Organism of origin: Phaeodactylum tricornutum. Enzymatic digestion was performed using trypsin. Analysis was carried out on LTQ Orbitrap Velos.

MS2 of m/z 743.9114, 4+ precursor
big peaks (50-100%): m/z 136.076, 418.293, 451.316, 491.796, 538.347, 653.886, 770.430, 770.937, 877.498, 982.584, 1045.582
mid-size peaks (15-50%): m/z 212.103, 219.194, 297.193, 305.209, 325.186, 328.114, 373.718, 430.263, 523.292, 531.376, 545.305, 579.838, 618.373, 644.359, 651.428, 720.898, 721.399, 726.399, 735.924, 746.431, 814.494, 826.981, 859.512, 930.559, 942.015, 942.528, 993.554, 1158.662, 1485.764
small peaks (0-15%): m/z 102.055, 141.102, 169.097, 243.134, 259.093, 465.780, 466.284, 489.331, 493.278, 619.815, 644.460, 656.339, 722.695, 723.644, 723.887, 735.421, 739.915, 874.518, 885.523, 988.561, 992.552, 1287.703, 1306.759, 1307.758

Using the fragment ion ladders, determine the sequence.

For the precursor at m/z 743.9114 in charge state 4+, the neutral mass is 2971.616 Da.

y series, read from the C-terminus, starting from water plus a proton (19.018):
y1 451.316: +432.298 = K(+304.21)
y2 538.347: +87.031 = S
y3 651.428: +113.081 = L/I
y4 814.494: +163.066 = Y
y5 885.523: +71.029 = A
y6 982.584: +97.061 = P
y ion 1306.759: +324.175 = residues left unassigned
MH+ exceeds the last y ion by 1665.86, corresponding to residues left unassigned

b series, reading in from the N-terminus, initial value a proton (1.007):
b1 418.293: +417.286 = L/I with the terminal +304.21
b2 489.331: +71.038 = A
b3 618.373: +129.042 = E
b4 746.431: +128.058 = Q
b5 859.512: +113.081 = L/I
b6 930.559: +71.047 = A
b7 1045.582: +115.023 = D
b8 1158.662: +113.080 = L/I
b9 1287.703: +129.041 = E

The complement of y 1306.759 lies 379.17 from b 1287.703: residues left unassigned

From these steps alone: (+304.21)-LAEQLADLE{379.17}{324.175}PAYLSK(+304.21). Read L as L or I.

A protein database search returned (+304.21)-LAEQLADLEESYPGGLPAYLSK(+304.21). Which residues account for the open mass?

The gap of 379.17 is ESY, calculated 379.138.
The gap of 324.175 is PGGL, calculated 324.180.
Whole peptide: calculated 2971.600 Da, measured 2971.616.

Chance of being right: 0.99
Explained peaks: y1 at 451.316, y2 at 538.347, y3 at 651.428, y4 at 814.494, y5 at 885.523, y6 at 982.584, y6(2+) at 491.796, y10 at 1306.759, y10(2+) at 653.886, y11(2+) at 735.421, b1 at 418.293, b2 at 489.331, b3 at 618.373, b4 at 746.431, b5 at 859.512, b6 at 930.559, b7 at 1045.582, b8 at 1158.662, b9 at 1287.703, b11-H2O at 1485.764, internal PA-CO at 141.102, internal PA at 169.097, internal PGG at 212.103, internal LE at 243.134, internal EE at 259.093, internal PGGL at 325.186, internal PGGLPA at 493.278, Imm-E at 102.055, Imm-Y at 136.076, whole tag at 305.209, y11(2+) M+1 at 735.924, y10 M+1 at 1307.758